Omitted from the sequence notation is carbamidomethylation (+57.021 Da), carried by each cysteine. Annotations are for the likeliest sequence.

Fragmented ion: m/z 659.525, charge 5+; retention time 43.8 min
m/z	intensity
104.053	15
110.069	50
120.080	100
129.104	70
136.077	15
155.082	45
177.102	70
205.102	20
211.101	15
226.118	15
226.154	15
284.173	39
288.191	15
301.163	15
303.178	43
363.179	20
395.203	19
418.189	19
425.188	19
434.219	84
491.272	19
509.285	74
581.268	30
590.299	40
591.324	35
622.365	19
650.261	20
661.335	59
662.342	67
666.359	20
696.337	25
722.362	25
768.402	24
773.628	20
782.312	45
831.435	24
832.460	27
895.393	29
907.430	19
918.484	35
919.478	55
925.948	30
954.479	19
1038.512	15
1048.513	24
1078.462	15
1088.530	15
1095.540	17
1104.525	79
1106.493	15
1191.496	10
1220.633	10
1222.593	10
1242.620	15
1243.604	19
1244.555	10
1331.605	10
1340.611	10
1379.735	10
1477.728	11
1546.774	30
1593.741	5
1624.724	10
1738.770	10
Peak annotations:
104.053  immonium M
110.069  immonium H
120.080  immonium F
177.102  a2
226.118  int(GPA)
303.178  y3
434.219  y4
590.299  y6
661.335  y7
831.435  y9
918.484  y10
1095.540  b24^2
1104.525  y12
1106.493  b12
1222.593  y27-NH3^2
1331.605  b15
1477.728  y16-NH3
Sequences that fit:
1) GFSGLDGAKGDTGPAGPKGEPGVHGESGIAGVMGAR 0.90
Mods: none
Formula: C139H221N43O48S
Intensity explained: 37%
Bonds covered: 9 of 35
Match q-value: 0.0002
Order taken from the database: G1-T12, G13-A15, G16-H24, G25-E26, G28-I29, G31-V32, G34-R36

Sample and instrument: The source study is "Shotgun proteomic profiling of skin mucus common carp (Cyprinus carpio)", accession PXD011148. The sample comes from Cyprinus carpio. Conditions of this sample: material: skin mucus; treatment: non-exposed control; group: non-exposed control. The protease used was trypsin. Instrument for these spectra: TripleTOF 5600.